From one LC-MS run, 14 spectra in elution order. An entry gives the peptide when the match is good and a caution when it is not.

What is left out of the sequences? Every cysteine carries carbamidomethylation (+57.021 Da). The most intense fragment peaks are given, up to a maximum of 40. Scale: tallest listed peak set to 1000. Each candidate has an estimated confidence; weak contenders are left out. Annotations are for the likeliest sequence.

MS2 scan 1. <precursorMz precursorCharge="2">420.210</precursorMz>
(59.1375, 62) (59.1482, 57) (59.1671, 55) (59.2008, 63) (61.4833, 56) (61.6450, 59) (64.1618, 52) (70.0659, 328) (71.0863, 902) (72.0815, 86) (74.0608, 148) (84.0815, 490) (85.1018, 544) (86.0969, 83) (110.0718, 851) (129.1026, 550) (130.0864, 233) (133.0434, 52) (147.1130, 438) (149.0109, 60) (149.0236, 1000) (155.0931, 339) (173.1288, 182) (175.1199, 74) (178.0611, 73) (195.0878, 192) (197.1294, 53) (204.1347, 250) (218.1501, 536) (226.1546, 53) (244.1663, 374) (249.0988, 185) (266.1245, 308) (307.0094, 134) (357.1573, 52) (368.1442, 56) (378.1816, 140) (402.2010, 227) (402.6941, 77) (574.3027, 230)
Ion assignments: 110.0718: immonium H, 129.1026: y1-H2O, 218.1501: y2, 84.0815: immonium K-NH3, 147.1130: y1, 70.0659: immonium P, 266.1245: b2, 130.0864: y1-NH3, 574.3027: y5, 249.0988: b2-NH3, 378.1816: y3, 72.0815: immonium V, 133.0434: immonium C(cam), 357.1573: internal PVC
Top candidate: HQPVCAK
Confidence: 60%
Alternatives: none of these (40%)

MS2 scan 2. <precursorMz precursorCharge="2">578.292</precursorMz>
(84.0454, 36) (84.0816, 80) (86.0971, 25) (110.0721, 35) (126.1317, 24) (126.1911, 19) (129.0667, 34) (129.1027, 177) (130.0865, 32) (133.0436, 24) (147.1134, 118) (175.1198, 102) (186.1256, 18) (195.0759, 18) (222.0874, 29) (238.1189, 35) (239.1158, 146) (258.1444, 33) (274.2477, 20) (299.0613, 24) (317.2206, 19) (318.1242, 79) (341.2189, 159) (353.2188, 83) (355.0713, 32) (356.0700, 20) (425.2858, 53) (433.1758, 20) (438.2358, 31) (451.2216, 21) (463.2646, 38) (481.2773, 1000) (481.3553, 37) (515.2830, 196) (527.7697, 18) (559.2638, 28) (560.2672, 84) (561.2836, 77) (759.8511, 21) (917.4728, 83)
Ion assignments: 129.1027: y1-H2O, 239.1158: b2, 147.1134: y1, 917.4728: y9, 84.0816: immonium K-NH3, 84.0454: immonium E-H2O, 110.0721: immonium H, 258.1444: y2-NH3, 130.0865: y1-NH3, 527.7697: y10²⁺
Top candidate: THAEVQGSAQK
Confidence: 75%
Alternatives: none of these (25%)

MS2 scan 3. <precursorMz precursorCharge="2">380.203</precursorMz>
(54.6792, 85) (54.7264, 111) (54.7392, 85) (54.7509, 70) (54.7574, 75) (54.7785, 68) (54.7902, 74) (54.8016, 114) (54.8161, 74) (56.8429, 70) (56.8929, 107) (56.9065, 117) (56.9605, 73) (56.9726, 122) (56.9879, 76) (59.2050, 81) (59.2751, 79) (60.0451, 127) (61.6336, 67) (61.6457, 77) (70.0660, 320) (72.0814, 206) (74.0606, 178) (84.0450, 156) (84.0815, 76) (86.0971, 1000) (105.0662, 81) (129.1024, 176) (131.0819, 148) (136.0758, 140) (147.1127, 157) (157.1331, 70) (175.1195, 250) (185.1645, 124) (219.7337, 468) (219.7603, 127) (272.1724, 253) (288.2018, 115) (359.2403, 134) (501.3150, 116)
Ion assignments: 86.0971: immonium L/I, 175.1195: y1, 84.0450: immonium E-H2O, 359.2403: y3, 501.3150: y5, 288.2018: y2
Top candidate: EEAAAIR
Confidence: 65%
Alternatives: EEAAALR (5%); none of these (30%)

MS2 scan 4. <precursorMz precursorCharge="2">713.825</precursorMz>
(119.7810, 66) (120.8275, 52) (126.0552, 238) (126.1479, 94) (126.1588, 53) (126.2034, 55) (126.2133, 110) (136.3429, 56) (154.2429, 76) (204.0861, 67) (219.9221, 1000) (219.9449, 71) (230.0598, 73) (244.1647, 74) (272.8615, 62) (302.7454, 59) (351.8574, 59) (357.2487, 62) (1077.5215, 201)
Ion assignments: no ion series assigned
Top candidate: none found

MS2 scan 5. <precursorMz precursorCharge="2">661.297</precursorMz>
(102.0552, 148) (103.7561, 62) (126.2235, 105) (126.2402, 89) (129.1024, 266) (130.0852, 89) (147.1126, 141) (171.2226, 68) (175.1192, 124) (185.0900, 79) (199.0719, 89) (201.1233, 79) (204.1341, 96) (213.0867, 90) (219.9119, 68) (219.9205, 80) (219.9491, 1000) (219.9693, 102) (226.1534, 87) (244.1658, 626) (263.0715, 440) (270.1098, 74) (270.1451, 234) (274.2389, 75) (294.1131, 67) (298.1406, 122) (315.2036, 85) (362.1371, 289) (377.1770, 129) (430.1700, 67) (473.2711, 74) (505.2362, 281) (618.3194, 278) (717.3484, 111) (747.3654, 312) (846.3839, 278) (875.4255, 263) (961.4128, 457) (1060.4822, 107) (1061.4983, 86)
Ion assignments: 747.3654: y6, 505.2362: y4, 618.3194: y5, 875.4255: y7, 102.0552: a1, 377.1770: y3, 175.1192: y1, 213.0867: b2-H2O
Top candidate: ETTDQEIQSDR
Confidence: 98%
Looks chimeric with: M[Oxidation]DVDEEDSAAPK, charge 2, m/z 661.77; its peaks: 147.1126: y1, 244.1658: y2, 263.0715: b2, 315.2036: y3, 362.1371: b3, 473.2711: y5, 846.3839: y8, 961.4128: y9, 1060.4822: y10

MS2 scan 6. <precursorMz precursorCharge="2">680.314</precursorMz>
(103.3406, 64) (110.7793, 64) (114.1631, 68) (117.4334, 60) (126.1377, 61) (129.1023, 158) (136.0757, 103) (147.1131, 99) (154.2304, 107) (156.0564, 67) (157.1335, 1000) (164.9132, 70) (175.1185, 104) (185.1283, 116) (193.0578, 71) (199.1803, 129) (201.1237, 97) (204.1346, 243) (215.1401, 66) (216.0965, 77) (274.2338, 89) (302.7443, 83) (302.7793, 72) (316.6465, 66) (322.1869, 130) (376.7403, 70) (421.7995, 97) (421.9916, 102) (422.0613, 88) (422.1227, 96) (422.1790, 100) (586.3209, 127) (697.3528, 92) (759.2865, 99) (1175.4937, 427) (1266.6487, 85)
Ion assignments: 157.1335: a2, 1175.4937: y11, 204.1346: y2, 129.1023: y1-H2O, 586.3209: y6, 185.1283: b2, 147.1131: y1, 697.3528: y7-NH3
Top candidate: AIGDCEQGPDIGK
Confidence: 85%
Alternatives: none of these (15%)

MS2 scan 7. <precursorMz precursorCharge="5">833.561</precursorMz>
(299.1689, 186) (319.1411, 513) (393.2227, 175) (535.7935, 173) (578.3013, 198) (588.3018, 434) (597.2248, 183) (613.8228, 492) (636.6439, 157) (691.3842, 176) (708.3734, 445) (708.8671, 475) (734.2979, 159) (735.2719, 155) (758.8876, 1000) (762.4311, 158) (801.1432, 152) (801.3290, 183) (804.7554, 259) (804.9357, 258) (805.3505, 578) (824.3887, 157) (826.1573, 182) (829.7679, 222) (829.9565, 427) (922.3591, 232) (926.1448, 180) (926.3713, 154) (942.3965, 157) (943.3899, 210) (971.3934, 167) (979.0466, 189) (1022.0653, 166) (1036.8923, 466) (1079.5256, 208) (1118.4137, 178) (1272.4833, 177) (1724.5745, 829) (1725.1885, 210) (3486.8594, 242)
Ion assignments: no ion series assigned
Top candidate: no reliable match

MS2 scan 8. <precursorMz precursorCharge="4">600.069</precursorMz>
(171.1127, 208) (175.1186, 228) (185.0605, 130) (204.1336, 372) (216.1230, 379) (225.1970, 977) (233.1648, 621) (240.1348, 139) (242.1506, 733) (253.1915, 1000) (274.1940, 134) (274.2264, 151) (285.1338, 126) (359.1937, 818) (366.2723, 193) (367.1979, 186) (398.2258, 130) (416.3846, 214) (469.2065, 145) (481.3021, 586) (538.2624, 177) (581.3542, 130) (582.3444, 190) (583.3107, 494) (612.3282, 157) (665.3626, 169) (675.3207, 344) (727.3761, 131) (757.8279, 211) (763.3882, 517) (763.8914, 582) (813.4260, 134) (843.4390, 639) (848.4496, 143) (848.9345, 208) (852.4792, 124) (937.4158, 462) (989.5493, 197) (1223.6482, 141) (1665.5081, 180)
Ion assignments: no ion series assigned
Top candidate: not identified

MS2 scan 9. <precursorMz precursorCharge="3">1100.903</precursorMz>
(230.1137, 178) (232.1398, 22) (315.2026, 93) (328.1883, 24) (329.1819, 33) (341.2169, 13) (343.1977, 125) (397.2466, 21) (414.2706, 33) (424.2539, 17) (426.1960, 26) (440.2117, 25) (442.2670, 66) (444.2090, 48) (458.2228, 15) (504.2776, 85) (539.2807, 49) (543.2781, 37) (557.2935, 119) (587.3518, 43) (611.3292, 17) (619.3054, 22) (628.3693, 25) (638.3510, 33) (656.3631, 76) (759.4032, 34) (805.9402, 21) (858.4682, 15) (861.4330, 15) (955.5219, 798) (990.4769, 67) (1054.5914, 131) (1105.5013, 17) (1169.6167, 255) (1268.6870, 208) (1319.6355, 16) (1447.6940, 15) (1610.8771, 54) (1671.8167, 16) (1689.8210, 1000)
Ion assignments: no ion series assigned
Top candidate: no confident match

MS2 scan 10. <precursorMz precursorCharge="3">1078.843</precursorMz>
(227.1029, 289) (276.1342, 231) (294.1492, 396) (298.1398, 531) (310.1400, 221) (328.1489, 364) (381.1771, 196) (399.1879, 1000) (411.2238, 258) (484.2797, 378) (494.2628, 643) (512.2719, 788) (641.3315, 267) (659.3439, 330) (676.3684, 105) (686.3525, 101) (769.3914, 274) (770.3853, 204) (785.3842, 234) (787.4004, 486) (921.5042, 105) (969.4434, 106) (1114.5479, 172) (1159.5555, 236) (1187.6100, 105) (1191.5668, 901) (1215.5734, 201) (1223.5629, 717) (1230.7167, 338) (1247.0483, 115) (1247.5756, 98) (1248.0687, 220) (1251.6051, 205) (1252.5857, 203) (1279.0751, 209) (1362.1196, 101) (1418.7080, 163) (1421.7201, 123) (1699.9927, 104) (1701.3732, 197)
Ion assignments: no ion series assigned
Top candidate: no reliable match
Several fragments fit a peptide of similar m/z: TPEALFQPSFLGM[Oxidation]ESCGIHETVYQSIM[Oxidation]K, charge 3, m/z 1078.17; its peaks: 294.1492: y2, 328.1489: b3, 399.1879: b4, 494.2628: y4, 512.2719: b5, 659.3439: b6, 785.3842: y6, 787.4004: b7, 1114.5479: y9, 1251.6051: y10

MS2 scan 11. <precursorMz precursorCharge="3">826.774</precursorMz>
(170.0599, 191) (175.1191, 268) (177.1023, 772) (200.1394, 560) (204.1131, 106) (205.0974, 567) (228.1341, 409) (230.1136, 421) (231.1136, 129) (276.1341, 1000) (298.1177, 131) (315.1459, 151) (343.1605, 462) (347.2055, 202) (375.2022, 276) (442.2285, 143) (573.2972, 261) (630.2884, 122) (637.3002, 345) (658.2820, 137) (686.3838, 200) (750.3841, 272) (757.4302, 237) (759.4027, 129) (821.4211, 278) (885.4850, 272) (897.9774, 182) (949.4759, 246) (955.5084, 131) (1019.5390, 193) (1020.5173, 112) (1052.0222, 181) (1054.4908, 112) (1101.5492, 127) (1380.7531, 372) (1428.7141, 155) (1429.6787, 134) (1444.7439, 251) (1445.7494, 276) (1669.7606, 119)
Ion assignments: no ion series assigned
Top candidate: none found

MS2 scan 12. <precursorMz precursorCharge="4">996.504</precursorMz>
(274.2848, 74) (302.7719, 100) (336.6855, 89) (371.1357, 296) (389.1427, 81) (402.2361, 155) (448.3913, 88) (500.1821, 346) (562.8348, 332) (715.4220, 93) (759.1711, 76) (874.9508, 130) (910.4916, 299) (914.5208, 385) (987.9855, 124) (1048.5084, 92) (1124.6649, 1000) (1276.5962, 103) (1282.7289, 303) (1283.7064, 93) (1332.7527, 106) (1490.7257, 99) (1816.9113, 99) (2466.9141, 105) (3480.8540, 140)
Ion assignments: no ion series assigned
Top candidate: none found

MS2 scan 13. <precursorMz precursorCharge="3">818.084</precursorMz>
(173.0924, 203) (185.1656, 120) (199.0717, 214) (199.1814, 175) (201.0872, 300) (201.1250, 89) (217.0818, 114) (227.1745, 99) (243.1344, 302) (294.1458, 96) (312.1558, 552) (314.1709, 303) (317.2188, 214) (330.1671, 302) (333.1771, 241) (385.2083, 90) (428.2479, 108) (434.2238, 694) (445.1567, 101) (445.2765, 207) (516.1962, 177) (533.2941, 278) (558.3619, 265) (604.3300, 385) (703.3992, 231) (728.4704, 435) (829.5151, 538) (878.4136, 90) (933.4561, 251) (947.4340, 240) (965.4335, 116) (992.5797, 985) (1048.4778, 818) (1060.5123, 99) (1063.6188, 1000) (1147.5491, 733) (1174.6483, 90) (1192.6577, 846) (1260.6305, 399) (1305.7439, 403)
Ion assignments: no ion series assigned
Top candidate: unassigned
Several fragments fit a peptide of similar m/z: AELACVYASLILVDDDVAVTGEK, charge 3, m/z 817.75; its peaks: 201.0872: b2, 314.1709: b3, 333.1771: y3, 385.2083: b4, 434.2238: y4, 533.2941: y5, 604.3300: y6, 703.3992: y7, 878.4136: b8, 933.4561: y9, 965.4335: b9, 1048.4778: y10, 1147.5491: y11, 1260.6305: y12

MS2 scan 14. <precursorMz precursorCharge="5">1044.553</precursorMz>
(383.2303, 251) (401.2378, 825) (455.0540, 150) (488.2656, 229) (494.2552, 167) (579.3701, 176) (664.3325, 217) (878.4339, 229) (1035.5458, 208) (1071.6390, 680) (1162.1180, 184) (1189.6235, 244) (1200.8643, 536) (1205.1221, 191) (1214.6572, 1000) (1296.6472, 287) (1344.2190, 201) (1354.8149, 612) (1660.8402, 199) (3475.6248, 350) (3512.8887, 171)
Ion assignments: no ion series assigned
Top candidate: unassigned

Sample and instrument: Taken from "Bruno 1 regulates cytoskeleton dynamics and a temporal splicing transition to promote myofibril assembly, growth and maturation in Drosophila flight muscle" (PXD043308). The origin of the sample is Drosophila melanogaster. Conditions of this sample: material: flight muscle. Protein cleavage by trypsin. Run on Q Exactive HF, fragmented with HCD.